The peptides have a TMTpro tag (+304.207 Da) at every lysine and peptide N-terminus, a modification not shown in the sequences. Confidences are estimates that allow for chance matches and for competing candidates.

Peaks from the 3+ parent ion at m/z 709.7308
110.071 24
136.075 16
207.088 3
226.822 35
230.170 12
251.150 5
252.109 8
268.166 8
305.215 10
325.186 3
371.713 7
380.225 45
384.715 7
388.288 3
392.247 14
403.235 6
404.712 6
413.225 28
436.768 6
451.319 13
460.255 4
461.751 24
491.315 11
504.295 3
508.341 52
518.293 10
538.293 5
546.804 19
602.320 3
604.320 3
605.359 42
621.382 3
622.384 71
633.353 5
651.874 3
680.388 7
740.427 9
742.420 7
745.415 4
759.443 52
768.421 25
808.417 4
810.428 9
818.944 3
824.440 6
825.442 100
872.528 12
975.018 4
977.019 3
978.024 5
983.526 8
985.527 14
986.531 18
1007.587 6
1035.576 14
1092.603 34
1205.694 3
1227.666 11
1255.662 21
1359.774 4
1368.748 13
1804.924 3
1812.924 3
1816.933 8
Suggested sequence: SVNYGPLGYIHNGK
Chance of being right: 0.99
Runners-up: none found
Formula: C85[13C]14H153N21[15N]4O26; Error: -3.0 ppm; Matched intensity: 76%; Measured neutral mass: 2126.171 Da; Order taken from the database: none
Labelled peaks: 110.071 -> immonium H | 136.075 -> immonium Y | 251.150 -> int(IH) | 252.109 -> int(HN) | 268.166 -> int(GPL) | 305.215 -> intact tag | 325.186 -> int(GPLG) | 371.713 -> y4-NH3++ | 380.225 -> y4++ | 392.247 -> b1+ | 436.768 -> y5++ | 451.319 -> y1+ | 491.315 -> b2+ | 508.341 -> y2+ | 518.293 -> y6++ | 538.293 -> y7-NH3++ | 546.804 -> y7++ | 605.359 -> b3+ | 622.384 -> y3+ | 651.874 -> y9++ | 680.388 -> y10++ | 740.427 -> a4+ | 742.420 -> y4-NH3+ | 759.443 -> y4+ | 768.421 -> b4+ | 808.417 -> b5-NH3+ | 810.428 -> b12++ | 818.944 -> y12++ | 825.442 -> b5+ | 872.528 -> y5+ | 1007.587 -> a7+ | 1035.576 -> b7+ | 1092.603 -> b8+ | 1205.694 -> y8+ | 1227.666 -> a9+ | 1255.662 -> b9+ | 1359.774 -> y10+ | 1368.748 -> b10+

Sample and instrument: Digest: trypsin. Note that the instrument was Orbitrap Fusion Lumos.